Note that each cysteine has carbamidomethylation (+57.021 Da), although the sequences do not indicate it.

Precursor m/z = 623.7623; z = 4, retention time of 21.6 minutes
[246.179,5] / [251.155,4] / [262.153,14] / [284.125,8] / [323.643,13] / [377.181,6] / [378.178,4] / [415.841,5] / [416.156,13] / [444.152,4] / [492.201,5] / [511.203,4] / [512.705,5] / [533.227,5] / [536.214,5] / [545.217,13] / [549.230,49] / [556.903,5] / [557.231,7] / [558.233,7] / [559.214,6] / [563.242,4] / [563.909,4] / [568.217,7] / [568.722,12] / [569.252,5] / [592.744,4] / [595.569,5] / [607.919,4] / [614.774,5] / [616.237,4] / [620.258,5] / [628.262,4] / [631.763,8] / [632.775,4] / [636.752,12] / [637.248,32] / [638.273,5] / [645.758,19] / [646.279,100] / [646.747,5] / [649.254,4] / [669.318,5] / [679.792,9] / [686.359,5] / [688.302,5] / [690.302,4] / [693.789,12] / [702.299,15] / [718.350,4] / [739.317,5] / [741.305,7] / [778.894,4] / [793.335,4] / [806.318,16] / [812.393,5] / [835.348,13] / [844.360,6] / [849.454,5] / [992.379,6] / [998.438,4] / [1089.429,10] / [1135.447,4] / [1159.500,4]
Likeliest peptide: QDFHHQCAEHLPADCPGDDSR (99%)
PTMs: only the fixed ones
Elemental formula: C101H146N34O37S2
Intensity explained: 67%
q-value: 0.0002
Neutral mass: 2491.020 Da
Order not shown by the fragments: Q1-Q6, C7-A8, E9-H10, A13-D14, S20-R21
Explained peaks:
262.153: y2 +SR
377.181: y3 +D
492.201: y4 +D
549.230: y5 +G
646.279: y6 +P
323.643: y6^2
806.318: y7 +C
992.379: y9 +AD
1089.429: y10 +P
545.217: y10^2
793.335: b6
512.705: b8^2 +CA
645.758: b10^2 +EH
702.299: b11^2 +L
628.262: y6-H2O
536.214: y10-H2O^2
592.744: y11-H2O^2
511.203: b4-NH3
1135.447: b9-H2O
568.217: b9-H2O^2
568.722: b9-NH3^2
636.752: b10-H2O^2
637.248: b10-NH3^2
693.789: b11-NH3^2
835.348: b14-NH3^2
284.125: internal PAD
444.152: internal PADC

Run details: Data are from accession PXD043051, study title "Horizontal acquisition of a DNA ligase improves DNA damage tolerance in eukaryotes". Species: Adineta vaga. Sample conditions: material: whole animal soluble protein extract. Protease for the digest: trypsin. Source instrument: timsTOF Pro.